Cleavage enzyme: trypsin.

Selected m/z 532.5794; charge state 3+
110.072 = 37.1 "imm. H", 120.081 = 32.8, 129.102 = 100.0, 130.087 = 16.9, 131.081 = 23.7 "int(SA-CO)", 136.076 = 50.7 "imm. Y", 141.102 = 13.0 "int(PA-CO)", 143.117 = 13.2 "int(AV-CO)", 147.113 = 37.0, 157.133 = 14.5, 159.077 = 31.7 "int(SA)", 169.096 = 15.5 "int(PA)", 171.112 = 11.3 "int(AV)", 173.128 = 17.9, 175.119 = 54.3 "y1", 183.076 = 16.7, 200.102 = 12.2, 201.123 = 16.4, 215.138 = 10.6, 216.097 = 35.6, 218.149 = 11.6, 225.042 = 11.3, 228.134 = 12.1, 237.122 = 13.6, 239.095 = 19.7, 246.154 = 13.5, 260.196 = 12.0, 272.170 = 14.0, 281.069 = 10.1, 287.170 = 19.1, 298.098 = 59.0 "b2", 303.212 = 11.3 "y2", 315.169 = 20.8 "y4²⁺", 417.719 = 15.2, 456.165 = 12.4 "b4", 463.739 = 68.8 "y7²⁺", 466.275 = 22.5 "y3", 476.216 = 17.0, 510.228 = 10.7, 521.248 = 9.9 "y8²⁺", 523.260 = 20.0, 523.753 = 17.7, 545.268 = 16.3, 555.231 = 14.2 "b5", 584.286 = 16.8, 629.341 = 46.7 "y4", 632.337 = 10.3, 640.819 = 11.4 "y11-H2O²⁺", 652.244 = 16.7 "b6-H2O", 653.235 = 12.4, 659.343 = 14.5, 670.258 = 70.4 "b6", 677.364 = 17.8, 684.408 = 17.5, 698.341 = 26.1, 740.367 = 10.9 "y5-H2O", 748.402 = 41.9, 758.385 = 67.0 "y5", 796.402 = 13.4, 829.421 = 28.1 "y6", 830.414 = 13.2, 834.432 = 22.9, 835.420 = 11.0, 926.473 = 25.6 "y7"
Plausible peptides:
1. C[Carbamidomethyl]HSAVDPAEYYKR (prob. 99%)
Formula: C69H102N20O22S
Monoisotopic mass: 1594.7198 Da
Matched intensity: 49%
Bonds covered: 10 of 12
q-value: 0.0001
Source protein: Mucin-2 (MUC2, Q02817)
Protein positions: 601-613
Taxon: Homo sapiens
Measured neutral mass: 1594.716 Da
Stretches of unproven order: C1-H2, S3-A4